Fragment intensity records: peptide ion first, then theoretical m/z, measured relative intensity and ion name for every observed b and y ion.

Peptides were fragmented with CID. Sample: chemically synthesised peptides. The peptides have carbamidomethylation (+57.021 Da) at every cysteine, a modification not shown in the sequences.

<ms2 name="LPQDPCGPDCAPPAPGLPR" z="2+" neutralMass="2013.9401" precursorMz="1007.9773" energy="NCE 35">
<mz_array>385.256 442.277 454.230 539.330 610.367 652.824 707.420 711.313 768.334 781.366 804.473 838.880 875.510 902.909 951.435 980.414 1035.540 1140.445 1150.567 1211.482 1247.620 1304.642 1308.535 1405.588 1464.672 1476.625 1561.725 1676.752 1743.783 1804.811</mz_array>
<intensity_array>1 1 20 51 2 2 11 5 5 62 100 6 13 8 34 18 26 4 2 34 14 19 2 1 2 23 49 6 5 1</intensity_array>
<ion>"y3" "y4" "b4" "y5" "y6" "y13^2" "y7" "b6" "b7" "y15^2" "y8" "y16^2" "y9" "y17^2" "y18^2" "b9" "y10" "b10" "y11" "b11" "y12" "y13" "b12" "b13" "y14" "b14" "y15" "y16" "b17" "y17"</ion>
</ms2>

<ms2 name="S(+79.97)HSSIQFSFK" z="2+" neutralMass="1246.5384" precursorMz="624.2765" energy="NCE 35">
<mz_array>294.181 296.610 305.065 360.639 381.213 392.097 434.173 472.248 479.129 528.282 540.777 551.224 592.213 656.340 720.271 769.424 856.456 867.340 943.488 1101.440</mz_array>
<intensity_array>35 6 48 6 31 12 1 7 11 47 27 14 24 41 17 33 87 8 100 9</intensity_array>
<ion>"y2" "b5^2" "b2" "b6^2" "y3" "b3" "b7^2" "y8^2" "b4" "y4" "y9^2" "b9^2" "b5" "y5" "b6" "y6" "y7" "b7" "y8" "b9"</ion>
</ms2>

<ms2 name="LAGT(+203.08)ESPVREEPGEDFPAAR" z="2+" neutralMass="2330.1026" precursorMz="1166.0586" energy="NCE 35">
<mz_array>414.246 544.754 561.314 676.341 785.386 805.384 828.902 959.458 1043.484 1073.998 1079.003 1088.501 1109.517 1114.574 1217.543 1243.616 1372.659 1373.644 1526.733 1569.766 1655.776 1656.798 1770.803 1917.871</mz_array>
<intensity_array>4 5 100 6 3 1 26 38 5 8 2 7 2 2 4 7 30 22 2 4 7 8 72 3</intensity_array>
<ion>"y4" "y10^2" "y5" "y6" "y14^2" "y7" "y15^2" "y9" "b18^2" "y18^2" "b19^2" "y10" "y19^2" "b9" "y11" "b10" "b11" "y12" "b13" "y14" "b14" "y15" "b15" "b16"</ion>
</ms2>

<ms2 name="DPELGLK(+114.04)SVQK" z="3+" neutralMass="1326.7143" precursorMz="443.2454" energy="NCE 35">
<mz_array>147.113 213.087 231.140 275.171 342.130 352.208 374.240 408.751 434.232 437.261 455.214 461.272 477.748 493.803 512.235 527.282 558.325 591.312 606.851 625.319 703.410 867.457</mz_array>
<intensity_array>15 9 3 14 24 54 12 20 77 74 15 75 4 32 16 8 44 25 100 64 10 2</intensity_array>
<ion>"y1" "b2" "y4^2" "y2" "b3" "y5^2" "y3" "y6^2" "b7^2" "y7^2" "b4" "y4" "b8^2" "y8^2" "b5" "b9^2" "y9^2" "b10^2" "y10^2" "b6" "y5" "b7"</ion>
</ms2>

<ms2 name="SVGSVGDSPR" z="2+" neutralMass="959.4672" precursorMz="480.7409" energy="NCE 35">
<mz_array>187.108 244.129 272.172 315.664 331.161 359.204 387.691 430.230 437.225 474.231 531.252 602.278 630.321 689.310 717.353 774.374</mz_array>
<intensity_array>21 4 4 2 8 9 14 17 2 7 70 4 20 2 6 100</intensity_array>
<ion>"b2" "b3" "y2" "y6^2" "b4" "y3" "y8^2" "b5" "y9^2" "y4" "y5" "b7" "y6" "b8" "y7" "y8"</ion>
</ms2>

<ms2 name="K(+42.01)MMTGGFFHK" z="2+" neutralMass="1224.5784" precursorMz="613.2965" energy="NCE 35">
<mz_array>284.172 302.153 397.203 431.240 433.194 462.723 471.714 528.244 534.241 540.244 578.309 591.263 635.330 648.284 692.352 793.399 795.353 924.440 942.421 1055.480 1079.480</mz_array>
<intensity_array>7 28 1 10 26 4 2 3 6 6 3 7 10 2 32 48 3 100 6 10 19</intensity_array>
<ion>"y2" "b2" "y7^2" "y3" "b3" "y8^2" "b8^2" "y9^2" "b4" "b9^2" "y4" "b5" "y5" "b6" "y6" "y7" "b7" "y8" "b8" "y9" "b9"</ion>
</ms2>

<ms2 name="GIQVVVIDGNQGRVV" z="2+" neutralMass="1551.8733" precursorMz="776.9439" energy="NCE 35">
<mz_array>299.171 373.256 398.240 430.277 497.308 558.336 596.377 627.862 668.870 672.379 691.891 709.461 718.404 729.400 824.488 844.427 881.509 957.511 995.552 1056.580 1123.611 1155.648 1180.632 1254.716 1336.733</mz_array>
<intensity_array>3 3 6 7 12 4 17 4 100 4 3 34 90 17 11 18 4 15 3 16 9 5 4 2 9</intensity_array>
<ion>"b3" "y3" "b4" "y4" "b5" "y5" "b6" "y12^2" "b13^2" "y6" "y13^2" "b7" "b14^2" "y7" "b8" "y8" "b9" "y9" "b10" "y10" "b11" "y11" "b12" "y12" "b13"</ion>
</ms2>

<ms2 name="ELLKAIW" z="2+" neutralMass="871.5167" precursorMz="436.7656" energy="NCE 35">
<mz_array>205.097 243.134 315.702 318.181 334.721 372.244 389.218 517.313 555.350 630.397 668.434</mz_array>
<intensity_array>100 4 3 8 3 1 28 19 3 11 19</intensity_array>
<ion>"y1" "b2" "y5^2" "y2" "b6^2" "y6^2" "y3" "y4" "b5" "y5" "b6"</ion>
</ms2>

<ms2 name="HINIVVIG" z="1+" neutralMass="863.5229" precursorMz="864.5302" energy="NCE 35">
<mz_array>365.193 478.277 577.346 676.414 789.498</mz_array>
<intensity_array>2 8 31 63 100</intensity_array>
<ion>"b3" "b4" "b5" "b6" "b7"</ion>
</ms2>